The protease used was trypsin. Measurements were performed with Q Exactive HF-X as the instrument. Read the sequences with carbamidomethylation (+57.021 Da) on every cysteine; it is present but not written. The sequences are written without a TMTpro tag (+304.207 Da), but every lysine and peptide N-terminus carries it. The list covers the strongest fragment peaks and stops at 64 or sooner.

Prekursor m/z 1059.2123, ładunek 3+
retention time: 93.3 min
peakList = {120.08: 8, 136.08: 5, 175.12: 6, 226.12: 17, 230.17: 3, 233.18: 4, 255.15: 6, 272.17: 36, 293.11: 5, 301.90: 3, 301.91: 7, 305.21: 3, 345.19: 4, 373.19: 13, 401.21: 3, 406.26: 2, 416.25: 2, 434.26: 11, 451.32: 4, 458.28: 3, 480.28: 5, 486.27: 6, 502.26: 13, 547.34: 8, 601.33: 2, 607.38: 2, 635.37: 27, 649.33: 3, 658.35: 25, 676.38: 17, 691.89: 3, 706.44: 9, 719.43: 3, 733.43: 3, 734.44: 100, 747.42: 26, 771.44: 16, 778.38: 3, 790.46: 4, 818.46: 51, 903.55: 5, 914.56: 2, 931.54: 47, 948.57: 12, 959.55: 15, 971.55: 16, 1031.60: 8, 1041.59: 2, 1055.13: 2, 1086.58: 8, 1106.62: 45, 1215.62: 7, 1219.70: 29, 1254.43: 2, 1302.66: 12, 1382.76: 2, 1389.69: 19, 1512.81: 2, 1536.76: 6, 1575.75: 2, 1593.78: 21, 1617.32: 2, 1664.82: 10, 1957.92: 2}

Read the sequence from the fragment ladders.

With a charge of 3+, the precursor at m/z 1059.2123 amounts to 3174.615 Da as a neutral molecule.

The y ladder begins at 19.018 (water plus a proton) and is read from the C-terminus:
y1 175.12: +156.10 = R
y2 272.17: +97.05 = P
y3 401.21: +129.04 = E
y4 502.26: +101.05 = T
y5 601.33: +99.07 = V
y6 658.35: +57.02 = G
y7 771.44: +113.09 = L/I
y9 971.55: +200.11 = tentatively L/I + S, or T + V, order unknown
y10 1086.58: +115.03 = D
y11 1215.62: +129.04 = E
y12 1302.66: +87.04 = S
y13 1389.69: +87.03 = S
y14 1536.76: +147.07 = F
y15 1593.78: +57.02 = G
y16 1664.82: +71.04 = A
Step from the last y ion to MH+: 1510.80 = a gap, not read here

b series, N-terminal residue first, counted from a proton (1.007):
b1 406.26: +405.25 = T with the terminal +304.21
b3 635.37: +229.11 = tentatively Q + T, order unknown
b4 734.44: +99.07 = V
b6 959.55: +225.11 = tentatively P + Q, order unknown
b7 1106.62: +147.07 = F
b8 1219.70: +113.08 = L/I
b9 1382.76: +163.06 = Y

b 1382.76 plus y 1664.82 differs from the neutral mass plus two protons by 129.05 = E

That gives T<gap 229.11>V<gap 225.11>FLYEAGFSSED<gap 200.11>LGVTEPR; these steps do not settle the rest. I and L are not distinguished.

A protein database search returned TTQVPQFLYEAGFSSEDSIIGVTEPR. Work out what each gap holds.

229.11 = TQ (calculated 229.106)
225.11 = PQ (calculated 225.111)
200.11 = SI (calculated 200.116)
The whole peptide comes to 3174.605 Da, against 3174.615 measured.

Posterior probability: 0.99
Interpreted peaks: 120.08 is imm F, 136.08 is imm Y, 175.12 is y1, 226.12 is int(PQ), 255.15 is y2-NH3, 272.17 is y2, 293.11 is int(YE), 305.21 is intact tag, 373.19 is int(PQF), 401.21 is y3, 406.26 is b1, 486.27 is int(PQFL), 502.26 is y4, 601.33 is y5, 607.38 is a3, 635.37 is b3, 649.33 is int(PQFLY), 658.35 is y6, 706.44 is a4, 734.44 is b4, 771.44 is y7, 778.38 is int(PQFLYE), 959.55 is b6, 971.55 is y9, 1086.58 is y10, 1106.62 is b7, 1215.62 is y11, 1219.70 is b8, 1302.66 is y12, 1382.76 is b9, 1389.69 is y13, 1536.76 is y14, 1575.75 is y15-H2O, 1593.78 is y15, 1664.82 is y16